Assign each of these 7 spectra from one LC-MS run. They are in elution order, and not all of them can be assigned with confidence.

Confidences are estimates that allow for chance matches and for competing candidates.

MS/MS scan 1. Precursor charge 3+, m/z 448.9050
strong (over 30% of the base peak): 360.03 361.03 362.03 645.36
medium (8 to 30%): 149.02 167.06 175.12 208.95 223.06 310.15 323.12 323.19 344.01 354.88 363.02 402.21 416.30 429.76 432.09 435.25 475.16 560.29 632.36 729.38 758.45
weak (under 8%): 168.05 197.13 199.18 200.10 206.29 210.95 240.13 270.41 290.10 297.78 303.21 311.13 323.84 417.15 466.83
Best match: QAQMQIGGDIKR - confident, 98%
Matched peaks: 175.12 -> y1+ | 200.10 -> b2+ | 303.21 -> y2+ | 310.15 -> b3-H2O+ | 311.13 -> b3-NH3+ | 323.19 -> y6++ | 416.30 -> y3+ | 435.25 -> y8-NH3++ | 645.36 -> y6+ | 758.45 -> y7+

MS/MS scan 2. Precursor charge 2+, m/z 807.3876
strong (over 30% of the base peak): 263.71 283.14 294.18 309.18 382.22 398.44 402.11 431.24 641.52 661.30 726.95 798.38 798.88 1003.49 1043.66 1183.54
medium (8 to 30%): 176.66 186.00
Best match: YFSNVSVRDDHFK - fairly confident, 90%
Matched peaks: 283.14 -> a2+ | 294.18 -> y2+ | 431.24 -> y3+ | 798.38 -> parent-H2O++ | 798.88 -> parent-H2O++ iso1 | 1003.49 -> y8+ | 1183.54 -> b10+

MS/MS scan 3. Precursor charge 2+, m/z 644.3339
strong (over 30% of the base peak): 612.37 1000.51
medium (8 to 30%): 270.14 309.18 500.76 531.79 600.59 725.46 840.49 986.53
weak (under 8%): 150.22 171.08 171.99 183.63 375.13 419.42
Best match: STVC(cam)DIPPTGLK - fairly confident, 90%
Matched peaks: 171.08 -> b2-H2O+ | 270.14 -> b3-H2O+ | 375.13 -> int(VC(cam)D) | 500.76 -> y9++ | 612.37 -> y6+ | 725.46 -> y7+ | 840.49 -> y8+ | 1000.51 -> y9+

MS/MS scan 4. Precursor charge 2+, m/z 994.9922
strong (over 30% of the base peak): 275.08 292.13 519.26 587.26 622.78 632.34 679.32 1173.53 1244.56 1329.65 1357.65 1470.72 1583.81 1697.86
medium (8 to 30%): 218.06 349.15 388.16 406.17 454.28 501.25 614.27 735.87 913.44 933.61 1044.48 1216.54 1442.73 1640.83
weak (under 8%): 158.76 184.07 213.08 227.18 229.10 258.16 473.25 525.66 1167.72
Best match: RTPVSNEEMEAILLGGC(cam)I - confident, 99%
Matched peaks: 218.06 -> int(GC(cam)) | 227.18 -> int(IL) | 258.16 -> b2+ | 275.08 -> int(GGC(cam)) | 292.13 -> y2+ | 349.15 -> y3+ | 388.16 -> y4-H2O+ | 406.17 -> y4+ | 454.28 -> b4+ | 519.26 -> y5+ | 587.26 -> b10++ | 614.27 -> b11-NH3++ | 622.78 -> b11++ | 632.34 -> y6+ | 679.32 -> b12++ | 735.87 -> b13++ | 913.44 -> b8+ | 1044.48 -> b9+ | 1173.53 -> b10+ | 1244.56 -> b11+ | 1329.65 -> a12+ | 1357.65 -> b12+ | 1442.73 -> a13+ | 1470.72 -> b13+ | 1583.81 -> b14+ | 1640.83 -> b15+ | 1697.86 -> b16+

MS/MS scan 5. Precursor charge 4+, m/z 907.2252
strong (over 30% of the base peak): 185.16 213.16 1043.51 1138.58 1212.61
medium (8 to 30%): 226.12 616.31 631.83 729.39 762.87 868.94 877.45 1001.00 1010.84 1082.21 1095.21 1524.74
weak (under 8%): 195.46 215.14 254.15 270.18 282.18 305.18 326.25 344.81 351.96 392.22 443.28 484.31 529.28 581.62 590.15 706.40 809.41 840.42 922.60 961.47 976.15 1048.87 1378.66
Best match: LVIGTLSQDKFPQISFDLVFDKEFELSHSGTK - fairly confident, 90%
Matched peaks: 185.16 -> a2+ | 213.16 -> b2+ | 215.14 -> int(TL) | 226.12 -> int(PQ) | 270.18 -> int(VIG) | 305.18 -> y3+ | 326.25 -> b3+ | 392.22 -> y4+ | 484.31 -> b5+ | 529.28 -> y5+ | 616.31 -> y6+ | 631.83 -> y11++ | 729.39 -> y7+ | 762.87 -> y13++ | 840.42 -> y8-H2O+ | 868.94 -> y15++ | 1043.51 -> y18++ | 1138.58 -> y30+++ | 1212.61 -> y21++ | 1524.74 -> y13+

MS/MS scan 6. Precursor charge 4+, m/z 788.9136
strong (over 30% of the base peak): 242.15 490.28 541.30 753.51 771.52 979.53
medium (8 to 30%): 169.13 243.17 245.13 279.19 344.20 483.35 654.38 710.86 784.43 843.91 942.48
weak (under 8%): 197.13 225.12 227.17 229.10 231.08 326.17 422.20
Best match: IQPFVLDELKEAFELNDTAPVELPPAEK - tentative, 60%; else other - tentative, 40%
Matched peaks: 169.13 -> int(PV-CO) | 197.13 -> int(PV) | 225.12 -> b2-NH3+ | 242.15 -> b2+ | 245.13 -> int(PF) | 326.17 -> int(PVE) | 344.20 -> int(PFV) | 490.28 -> y9++ | 541.30 -> y5+ | 654.38 -> y6+ | 784.43 -> parent-H2O++++ | 942.48 -> b8+ | 979.53 -> y9+

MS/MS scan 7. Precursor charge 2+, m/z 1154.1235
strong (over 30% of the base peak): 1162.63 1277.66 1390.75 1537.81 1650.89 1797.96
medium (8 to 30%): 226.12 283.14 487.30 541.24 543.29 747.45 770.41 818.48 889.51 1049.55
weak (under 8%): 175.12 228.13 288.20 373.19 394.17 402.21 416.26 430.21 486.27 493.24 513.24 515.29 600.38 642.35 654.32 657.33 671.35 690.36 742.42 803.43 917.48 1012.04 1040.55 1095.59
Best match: VQGPQFLFLDLC(cam)AAFLAQLR - confident, 99%
Matched peaks: 175.12 -> y1+ | 226.12 -> int(PQ) | 228.13 -> b2+ | 283.14 -> int(QGP) | 288.20 -> y2+ | 373.19 -> int(PQF) | 416.26 -> y3+ | 430.21 -> int(GPQF) | 486.27 -> int(PQFL) | 487.30 -> y4+ | 493.24 -> b5-NH3+ | 600.38 -> y5+ | 657.33 -> b6+ | 742.42 -> a7+ | 747.45 -> y6+ | 770.41 -> b7+ | 818.48 -> y7+ | 889.51 -> y8+ | 917.48 -> b8+ | 1012.04 -> y17++ | 1040.55 -> y18++ | 1049.55 -> y9+ | 1162.63 -> y10+ | 1277.66 -> y11+ | 1390.75 -> y12+ | 1537.81 -> y13+ | 1650.89 -> y14+ | 1797.96 -> y15+

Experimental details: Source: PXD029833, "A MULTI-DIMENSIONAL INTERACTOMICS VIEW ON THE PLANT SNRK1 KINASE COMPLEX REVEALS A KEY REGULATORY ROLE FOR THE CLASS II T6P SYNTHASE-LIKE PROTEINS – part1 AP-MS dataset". The biological source of the sample is Arabidopsis thaliana. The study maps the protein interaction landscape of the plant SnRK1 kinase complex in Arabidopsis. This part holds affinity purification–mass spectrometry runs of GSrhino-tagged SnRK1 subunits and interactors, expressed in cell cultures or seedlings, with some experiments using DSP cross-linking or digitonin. Protease: trypsin.